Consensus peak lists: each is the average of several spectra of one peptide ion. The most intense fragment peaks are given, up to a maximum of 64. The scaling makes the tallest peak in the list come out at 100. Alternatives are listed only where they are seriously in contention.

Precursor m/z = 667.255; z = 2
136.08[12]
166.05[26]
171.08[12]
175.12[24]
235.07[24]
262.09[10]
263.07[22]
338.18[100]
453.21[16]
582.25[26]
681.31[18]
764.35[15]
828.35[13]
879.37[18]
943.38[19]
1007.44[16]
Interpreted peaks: {"y1 +R": 175.12, "y2 +Y": 338.18, "y3 +D": 453.21, "y4 +E": 582.25, "y5 +V": 681.31, "y6 +M[Oxidation]": 828.35, "y7 +D": 943.38, "b2 +N[Deamidated]M[Oxidation]": 263.07, "y6-CH4SO": 764.35, "y7-CH4SO": 879.37, "y8-CH4SO": 1007.44, "a2": 235.07, "imm Y": 136.08}
Top candidate: N[Deamidated]M[Oxidation]QDM[Oxidation]VEDYR
ID confidence: very strong, 99%
Modified residues: deamidation on N1, oxidation on M2 and oxidation on M5 | Intensity explained: 87% | Residues the ladder does not order: N1-M2

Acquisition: organism=Escherichia coli. Tandem mass spectra were obtained by HCD.